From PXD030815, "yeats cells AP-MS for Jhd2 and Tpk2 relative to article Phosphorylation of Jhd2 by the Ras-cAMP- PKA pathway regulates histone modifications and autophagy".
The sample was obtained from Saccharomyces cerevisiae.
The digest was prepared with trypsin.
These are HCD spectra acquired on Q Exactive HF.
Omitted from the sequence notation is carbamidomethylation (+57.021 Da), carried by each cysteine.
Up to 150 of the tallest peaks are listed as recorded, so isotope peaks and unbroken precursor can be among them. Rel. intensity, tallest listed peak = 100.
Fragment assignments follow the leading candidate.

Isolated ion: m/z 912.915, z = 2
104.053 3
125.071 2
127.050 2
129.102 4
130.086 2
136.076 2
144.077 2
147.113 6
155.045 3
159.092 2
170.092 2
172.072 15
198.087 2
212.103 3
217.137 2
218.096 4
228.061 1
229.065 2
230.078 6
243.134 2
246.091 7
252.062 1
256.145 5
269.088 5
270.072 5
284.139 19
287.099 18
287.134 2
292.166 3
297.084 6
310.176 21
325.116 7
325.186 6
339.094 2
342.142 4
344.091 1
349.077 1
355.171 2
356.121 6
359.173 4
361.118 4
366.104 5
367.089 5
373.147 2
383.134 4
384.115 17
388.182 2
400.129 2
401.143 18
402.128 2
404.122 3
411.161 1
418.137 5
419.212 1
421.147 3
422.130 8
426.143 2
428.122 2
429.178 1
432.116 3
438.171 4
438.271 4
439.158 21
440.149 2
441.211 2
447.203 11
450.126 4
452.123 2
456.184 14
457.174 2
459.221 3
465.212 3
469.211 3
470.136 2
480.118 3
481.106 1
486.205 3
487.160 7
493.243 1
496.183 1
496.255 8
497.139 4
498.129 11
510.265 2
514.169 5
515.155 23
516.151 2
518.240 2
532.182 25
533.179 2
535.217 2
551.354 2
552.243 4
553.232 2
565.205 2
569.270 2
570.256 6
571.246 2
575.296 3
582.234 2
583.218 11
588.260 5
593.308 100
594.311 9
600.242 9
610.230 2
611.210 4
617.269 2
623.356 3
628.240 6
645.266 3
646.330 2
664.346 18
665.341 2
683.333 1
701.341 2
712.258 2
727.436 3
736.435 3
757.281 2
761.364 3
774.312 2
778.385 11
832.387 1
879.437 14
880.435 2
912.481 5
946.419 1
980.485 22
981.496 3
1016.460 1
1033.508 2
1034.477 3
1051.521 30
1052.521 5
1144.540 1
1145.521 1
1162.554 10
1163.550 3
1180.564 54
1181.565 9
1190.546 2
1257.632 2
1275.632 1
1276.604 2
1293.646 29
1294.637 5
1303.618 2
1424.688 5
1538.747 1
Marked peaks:
imm(M): 104.053
y1-H2O: 129.102
y1-NH3: 130.086
imm(Y): 136.076
a2: 144.077
y1: 147.113
b2-NH3: 155.045
imm(W): 159.092
b2: 172.072
int NM-CO: 218.096
int DN: 230.078
int IE: 243.134
int NM: 246.091
int PW-CO: 256.145
b3-H2O: 269.088
b3-NH3: 270.072
int PW: 284.139
b3: 287.099
int TNA: 287.134
y2-H2O: 292.166
y2: 310.176
int NMI: 359.173
int DNM: 361.118
a4: 373.147
b4-H2O: 383.134
b4-NH3: 384.115
int ATTN: 388.182
b4: 401.143
int GDNM: 418.137
int PWY: 447.203
y3: 496.255
b5-H2O: 514.169
b5-NH3: 515.155
int APWY: 518.240
b5: 532.182
y4-H2O: 575.296
y4: 593.308
y4 isotope: 594.311
a6: 617.269
b6-NH3: 628.240
b6: 645.266
y5: 664.346
b7-NH3: 757.281
y6-NH3: 761.364
b7: 774.312
y6: 778.385
y7: 879.437
y7 isotope: 880.435
y8: 980.485
y8 isotope: 981.496
y9-H2O: 1033.508
y9: 1051.521
y9 isotope: 1052.521
y10-H2O: 1162.554
y10-H2O isotope: 1163.550
y10: 1180.564
y10 isotope: 1181.565
y11-H2O: 1275.632
y11: 1293.646
y12: 1424.688
Proposed peptide: NGDNMIEATTNAPWYK (0.99)
Modifications: none
Elemental formula: C79H117N21O27S
Theoretical neutral mass: 1823.8148 Da
Share of listed intensity explained: 67%
Source protein: Elongation factor 1-alpha (TEF1, P02994)
Measured neutral mass: 1823.815 Da
Specificity: one end was not made by the enzyme